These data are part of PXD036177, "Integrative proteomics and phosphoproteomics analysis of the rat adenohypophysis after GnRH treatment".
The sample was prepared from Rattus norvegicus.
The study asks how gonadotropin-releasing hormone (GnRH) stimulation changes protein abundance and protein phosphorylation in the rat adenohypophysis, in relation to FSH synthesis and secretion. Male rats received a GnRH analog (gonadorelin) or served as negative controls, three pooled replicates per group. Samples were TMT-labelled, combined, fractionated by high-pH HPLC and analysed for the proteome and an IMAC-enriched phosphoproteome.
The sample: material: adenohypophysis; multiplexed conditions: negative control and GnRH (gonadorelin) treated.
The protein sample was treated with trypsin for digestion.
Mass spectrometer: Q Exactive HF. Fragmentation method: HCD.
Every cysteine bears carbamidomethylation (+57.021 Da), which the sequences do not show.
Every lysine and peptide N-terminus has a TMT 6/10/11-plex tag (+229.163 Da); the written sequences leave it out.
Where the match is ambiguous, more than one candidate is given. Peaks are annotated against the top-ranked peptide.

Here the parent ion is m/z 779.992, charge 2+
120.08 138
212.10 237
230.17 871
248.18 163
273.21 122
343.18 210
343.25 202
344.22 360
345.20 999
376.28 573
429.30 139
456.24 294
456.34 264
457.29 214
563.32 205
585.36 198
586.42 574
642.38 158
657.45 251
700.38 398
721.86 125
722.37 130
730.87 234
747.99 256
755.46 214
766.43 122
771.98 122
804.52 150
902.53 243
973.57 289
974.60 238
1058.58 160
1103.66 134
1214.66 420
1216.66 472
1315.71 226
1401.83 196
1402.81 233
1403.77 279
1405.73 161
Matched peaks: immonium F at 120.08; intact tag at 230.17; b1 at 344.22; y1 at 376.28; a2 at 429.30; b2 at 457.29; b3 at 585.36; y3 at 586.42; b4 at 642.38; y4 at 657.45; b5 at 755.46; y5 at 804.52; b6 at 902.53; b7 at 973.57
Suggested sequence: NIQGLFAPLK
How sure: 0.99
Also possible: none in contention
Intensity explained: 40%; Bond coverage: 8 of 9; Protein match: Proteasome maturation protein (Pomp, M0RBE4); Position in protein: 125-134; Observed mass: 1557.969 Da